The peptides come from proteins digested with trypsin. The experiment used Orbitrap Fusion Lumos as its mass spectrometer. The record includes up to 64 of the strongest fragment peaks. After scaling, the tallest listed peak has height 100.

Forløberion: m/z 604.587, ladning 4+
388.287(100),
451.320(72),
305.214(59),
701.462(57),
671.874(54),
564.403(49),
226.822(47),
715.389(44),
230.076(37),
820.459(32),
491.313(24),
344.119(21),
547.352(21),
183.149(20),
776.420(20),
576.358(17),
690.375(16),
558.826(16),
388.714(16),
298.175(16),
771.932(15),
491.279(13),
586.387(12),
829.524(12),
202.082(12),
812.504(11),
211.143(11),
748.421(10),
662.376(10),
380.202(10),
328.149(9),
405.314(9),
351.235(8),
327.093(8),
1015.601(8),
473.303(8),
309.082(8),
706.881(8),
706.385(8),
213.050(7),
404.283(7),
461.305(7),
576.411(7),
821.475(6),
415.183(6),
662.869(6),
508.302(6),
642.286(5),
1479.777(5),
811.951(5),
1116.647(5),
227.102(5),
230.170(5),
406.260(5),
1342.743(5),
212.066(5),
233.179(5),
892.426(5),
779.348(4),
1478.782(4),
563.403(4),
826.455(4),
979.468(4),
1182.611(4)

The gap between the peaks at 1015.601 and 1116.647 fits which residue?
Difference 101.046, in line with threonine (T) (residue mass 101.048).

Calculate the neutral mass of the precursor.
2414.319 Da, the result of (m/z minus 1.00728) times 4.

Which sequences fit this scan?
#1 NDNK(tmtpro)PLSPETWQHLK(tmtpro) | very strong, 99%

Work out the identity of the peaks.
y1 at 451.320 | y2 at 564.403 | y3 at 701.462 | y3^2 at 351.235 | y4 at 829.524 | y5 at 1015.601 | y5^2 at 508.302 | y6 at 1116.647 | y6^2 at 558.826 | y8 at 1342.743 | y8^2 at 671.874 | y9^2 at 715.389 | y10^2 at 771.932 | y11^2 at 820.459 | b2 at 230.076 | b3 at 344.119 | b4 at 776.420 | b4^2 at 388.714 | y8-18^2 at 662.869 | y9-18^2 at 706.385 | y9-17^2 at 706.881 | y11-17^2 at 811.951 | b2-18 at 212.066 | b2-17 at 213.050 | b3-17 at 327.093 | b4-17^2 at 380.202 | a2 at 202.082 | a4 at 748.421 | internal PL-28 at 183.149 | internal PL at 211.143 | internal PE at 227.102 | internal PLS at 298.175 | internal PET at 328.149 | internal SPET at 415.183 | internal NK(tmtpro) at 547.352 | internal PETWQ at 642.286 | internal DNK(tmtpro) at 662.376 | internal PETWQH at 779.348 | intact tag at 305.214

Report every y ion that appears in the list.
y1, y2, y3, y4, y5, y6, y8, y9, y10 and y11.

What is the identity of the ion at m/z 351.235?
mz=351.235; ion=y3^2; description=the last 3 residues (HLK), charge 2+